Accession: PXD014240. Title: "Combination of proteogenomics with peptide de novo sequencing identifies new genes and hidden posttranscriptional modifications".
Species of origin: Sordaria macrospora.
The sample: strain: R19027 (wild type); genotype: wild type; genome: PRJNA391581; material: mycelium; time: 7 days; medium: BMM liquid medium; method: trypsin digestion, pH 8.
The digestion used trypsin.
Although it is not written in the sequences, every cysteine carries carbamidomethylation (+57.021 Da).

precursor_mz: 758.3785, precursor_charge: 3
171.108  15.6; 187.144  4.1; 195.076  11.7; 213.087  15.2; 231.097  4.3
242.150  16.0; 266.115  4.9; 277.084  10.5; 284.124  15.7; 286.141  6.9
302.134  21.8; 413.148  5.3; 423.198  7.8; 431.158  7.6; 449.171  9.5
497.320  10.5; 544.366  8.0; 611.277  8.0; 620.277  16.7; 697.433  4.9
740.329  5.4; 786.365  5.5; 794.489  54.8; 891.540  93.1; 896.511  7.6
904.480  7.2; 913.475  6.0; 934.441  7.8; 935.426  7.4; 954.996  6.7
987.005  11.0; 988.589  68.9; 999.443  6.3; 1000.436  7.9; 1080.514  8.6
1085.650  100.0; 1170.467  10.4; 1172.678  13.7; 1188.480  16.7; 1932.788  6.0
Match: [+42.0106]-STAM[+15.9949]ETSPTHSPPPPTVPRPK
How sure: high, 99%
Mods: acetylation on the N-terminus and oxidation on M4 | Chemical formula: C98H157N27O33S | Calculated monoisotopic mass: 2272.1158 Da | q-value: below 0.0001
Assignments: y_10 1085.650, y_8 891.540, y_9 988.589, y_7 794.489, b_3 302.134, b_11 1188.480, b_3-H2O 284.124, b_2-H2O 213.087, y_11 1172.678, int(M[+15.9949]E) 277.084, y_4 497.320, b_11-H2O 1170.467, b_4 449.171, int(SPTH) 423.198, b_4-H2O 431.158, y_17-NH3^2 904.480, int(TSP) 286.141, b_14^2 740.329, y_6 697.433, b_2 231.097